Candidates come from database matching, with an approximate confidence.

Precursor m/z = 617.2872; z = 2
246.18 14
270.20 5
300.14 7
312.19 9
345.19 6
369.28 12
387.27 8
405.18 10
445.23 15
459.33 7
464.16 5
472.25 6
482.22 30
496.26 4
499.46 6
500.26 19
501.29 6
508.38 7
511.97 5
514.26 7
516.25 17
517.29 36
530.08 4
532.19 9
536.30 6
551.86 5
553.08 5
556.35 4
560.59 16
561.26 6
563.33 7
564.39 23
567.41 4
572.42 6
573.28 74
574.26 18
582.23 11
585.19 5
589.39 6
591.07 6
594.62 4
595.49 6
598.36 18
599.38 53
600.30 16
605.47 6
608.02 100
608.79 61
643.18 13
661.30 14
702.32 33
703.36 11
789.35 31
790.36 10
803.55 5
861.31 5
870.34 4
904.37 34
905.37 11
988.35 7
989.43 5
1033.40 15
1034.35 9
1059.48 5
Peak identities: parent-H2O(2+) = 608.02, y6 = 573.28, y10(2+) = 517.29, y9 = 904.37, y7 = 702.32, y8 = 789.35, y6 M+1 = 574.26, y5 = 516.25, y10 = 1033.40, b4 = 445.23, y2 = 246.18, b6 = 661.30, b6-H2O = 643.18, y9 M+1 = 905.37, y7 M+1 = 703.36, y8 M+1 = 790.36, b3-H2O = 312.19, y10 M+1 = 1034.35, b5 = 532.19, b5-H2O = 514.26, y4 = 459.33, b10 = 988.35, y3 = 345.19, b11 = 1059.48, a9 = 861.31, b10 M+1 = 989.43, y6-NH3 = 556.35
Proposed sequence: LSEDSEGGNVAR
Confidence: 0.99
Modified residues: none | Molecular formula: C48H80N16O22 | Calculated monoisotopic mass: 1232.5633 Da | Precursor error: -2.8 ppm | Measured neutral mass: 1232.560 Da | Order taken from the database: L1-S2

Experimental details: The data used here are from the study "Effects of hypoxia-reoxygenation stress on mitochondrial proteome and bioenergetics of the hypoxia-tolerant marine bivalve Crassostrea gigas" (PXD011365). Material from Magallana gigas was analysed. Experimental condition: material: gill mitochondria; extract: phosphoprotein-enriched mitochondrial proteins. The proteins underwent trypsin digestion. Fragmentation used: CID. The fragment scans are low resolution (about ±0.5 m/z).